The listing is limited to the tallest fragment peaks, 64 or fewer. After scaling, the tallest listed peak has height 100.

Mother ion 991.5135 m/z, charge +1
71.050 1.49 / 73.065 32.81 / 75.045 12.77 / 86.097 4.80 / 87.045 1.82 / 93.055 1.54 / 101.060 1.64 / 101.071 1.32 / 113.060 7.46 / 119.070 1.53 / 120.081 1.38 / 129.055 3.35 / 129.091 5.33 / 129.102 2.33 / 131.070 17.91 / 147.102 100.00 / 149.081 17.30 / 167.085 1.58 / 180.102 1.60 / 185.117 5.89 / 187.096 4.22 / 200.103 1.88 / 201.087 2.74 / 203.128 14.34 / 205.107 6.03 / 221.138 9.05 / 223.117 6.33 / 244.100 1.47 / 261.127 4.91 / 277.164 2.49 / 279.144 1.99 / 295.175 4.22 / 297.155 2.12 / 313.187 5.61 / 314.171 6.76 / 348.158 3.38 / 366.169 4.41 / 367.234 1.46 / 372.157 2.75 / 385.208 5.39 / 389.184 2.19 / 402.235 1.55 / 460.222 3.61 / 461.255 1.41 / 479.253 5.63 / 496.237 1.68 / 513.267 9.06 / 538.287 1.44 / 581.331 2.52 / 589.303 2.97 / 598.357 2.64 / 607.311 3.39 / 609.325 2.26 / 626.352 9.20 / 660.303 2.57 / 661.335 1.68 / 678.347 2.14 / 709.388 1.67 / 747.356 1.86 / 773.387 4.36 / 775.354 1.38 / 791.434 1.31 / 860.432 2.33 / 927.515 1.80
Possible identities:
#1 AEIAQLM[Oxidation]SL | 99%
Modifications: oxidation on M7
Chemical formula: C42H74N10O15S
Theoretical neutral mass: 990.5056 Da
Precursor mass error: +0.6 ppm
Explained intensity: 20%
Bond coverage: 6 of 8
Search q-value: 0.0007
Peak labels: 366.17 = y(3); 479.25 = y(4); 607.31 = y(5); 678.35 = y(6); 791.43 = y(7); 201.09 = b(2); 314.17 = b(3); 385.21 = b(4); 513.27 = b(5); 626.35 = b(6); 773.39 = b(7); 348.16 = y(3)-H2O; 589.30 = y(5)-H2O; 496.24 = b(5)-NH3; 609.33 = b(6)-NH3; 709.39 = b(7)-CH4SO; 598.36 = a(6); 927.52 = prec-CH4SO; 86.10 = imm. L/I; 101.07 = imm. Q

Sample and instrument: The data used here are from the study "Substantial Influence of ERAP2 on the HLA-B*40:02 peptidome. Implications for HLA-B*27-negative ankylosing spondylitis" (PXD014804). The sample comes from Homo sapiens. Recorded for this sample: strain: HMy2.C1R transfected with HLA-B*40:02; material: B lymphoblastoid cells; extract: HLA class I-bound peptides (W6/32 immunoaffinity, acid elution). Data were acquired on peptides that had not been treated with a protease. Run on Q Exactive, fragmented with HCD.